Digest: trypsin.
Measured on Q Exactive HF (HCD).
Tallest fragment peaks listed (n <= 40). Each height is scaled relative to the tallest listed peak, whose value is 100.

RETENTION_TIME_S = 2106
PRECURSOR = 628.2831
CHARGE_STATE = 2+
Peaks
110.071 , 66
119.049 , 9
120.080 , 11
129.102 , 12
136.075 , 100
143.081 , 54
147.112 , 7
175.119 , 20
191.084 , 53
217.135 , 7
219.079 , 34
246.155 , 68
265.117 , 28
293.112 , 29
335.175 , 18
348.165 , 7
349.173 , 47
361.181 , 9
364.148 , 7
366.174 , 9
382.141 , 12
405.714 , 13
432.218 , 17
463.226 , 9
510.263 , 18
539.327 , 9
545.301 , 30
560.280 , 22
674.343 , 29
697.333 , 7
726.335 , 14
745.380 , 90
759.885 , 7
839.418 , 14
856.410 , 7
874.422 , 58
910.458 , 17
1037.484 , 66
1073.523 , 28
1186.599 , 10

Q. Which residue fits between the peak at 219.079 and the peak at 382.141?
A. Taking the difference yields 163.062, in agreement with tyrosine (Y), residue mass 163.063.

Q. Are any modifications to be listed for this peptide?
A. No reportable modification.

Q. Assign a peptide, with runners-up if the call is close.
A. SMYEAELADAR (prob. 0.99)

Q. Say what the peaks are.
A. 136.075 [imm Y] | 745.380 [y7] | 246.155 [y2] | 1037.484 [y9] | 874.422 [y8] | 191.084 [a2] | 219.079 [b2] | 545.301 [y5] | 293.112 [int YE] | 674.343 [y6] | 265.117 [int YE-CO] | 175.119 [y1] | 432.218 [y4] | 382.141 [b3] | 361.181 [y3] | 856.410 [y8-H2O] | 364.148 [int YEA]
Apparently also in the isolation window: HEVPPHIYAITDTAYR, 3+, precursor 628.32. Ions: 366.174 [b3] | 463.226 [b4] | 510.263 [y4] | 560.280 [b5] | 697.333 [b6] | 726.335 [y6] | 839.418 [y7] | 910.458 [y8] | 1073.523 [y9] | 1186.599 [y10]